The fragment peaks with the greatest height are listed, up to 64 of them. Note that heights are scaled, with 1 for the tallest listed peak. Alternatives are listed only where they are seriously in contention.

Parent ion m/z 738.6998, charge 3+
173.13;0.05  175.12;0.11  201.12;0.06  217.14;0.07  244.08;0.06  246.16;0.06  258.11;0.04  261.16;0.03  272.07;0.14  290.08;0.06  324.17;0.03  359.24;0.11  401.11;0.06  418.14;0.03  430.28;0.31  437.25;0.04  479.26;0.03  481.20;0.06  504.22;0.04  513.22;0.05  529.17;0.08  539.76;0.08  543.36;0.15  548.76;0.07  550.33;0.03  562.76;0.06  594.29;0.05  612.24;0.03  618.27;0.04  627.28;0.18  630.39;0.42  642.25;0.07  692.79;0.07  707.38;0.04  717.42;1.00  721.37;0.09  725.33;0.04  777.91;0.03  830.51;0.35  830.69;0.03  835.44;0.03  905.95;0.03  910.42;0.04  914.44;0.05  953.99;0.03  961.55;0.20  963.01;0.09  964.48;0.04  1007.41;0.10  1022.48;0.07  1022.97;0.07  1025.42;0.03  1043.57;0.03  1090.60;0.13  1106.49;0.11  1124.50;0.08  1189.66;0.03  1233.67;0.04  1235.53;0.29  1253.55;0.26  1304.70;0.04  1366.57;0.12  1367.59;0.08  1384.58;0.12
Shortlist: {"EC[Carbamidomethyl]EQILHDVEMLSSLALAR": "99%"}
PTMs: carbamidomethylation on C2
Calculated monoisotopic mass: 2213.0820 Da
Precursor mass error: -2.0 ppm
Explained intensity: 84%
Residues whose order the peaks leave open: E1-C2, E3-I5
Peak labels:
- 173.13: internal-LS-CO
- 175.12: y1
- 201.12: internal-LS
- 246.16: y2
- 258.11: internal-EQ
- 272.07: b2-H2O
- 290.08: b2
- 359.24: y3
- 401.11: b3-H2O
- 418.14: internal-C[Carbamidomethyl]EQ
- 430.28: y4
- 479.26: internal-ILHD
- 481.20: internal-HDVE
- 504.22: b8-H2O^2
- 513.22: b8^2
- 529.17: b4-H2O
- 543.36: y5
- 562.76: b9^2
- 618.27: b10-H2O^2
- 627.28: b10^2
- 630.39: y6
- 642.25: b5-H2O
- 692.79: b11^2
- 717.42: y7
- 721.37: y13^2
- 777.91: y14^2
- 830.51: y8
- 910.42: b7
- 953.99: y17-H2O^2
- 961.55: y9
- 963.01: y17^2
- 1007.41: b8-H2O
- 1025.42: b8
- 1090.60: y10
- 1106.49: b9-H2O
- 1124.50: b9
- 1189.66: y11
- 1235.53: b10-H2O
- 1253.55: b10
- 1304.70: y12
- 1366.57: b11-H2O
- 1384.58: b11

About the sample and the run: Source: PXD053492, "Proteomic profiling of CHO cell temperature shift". The sample is from Cricetulus griseus. Sample conditions: strain: CHO-K1 (monoclonal antibody producing); material: cells; medium: SFM-II; treatment: 37 °C (no shift). Digestion protease: trypsin. Mass spectrometer: Orbitrap Eclipse. Fragmentation method: HCD.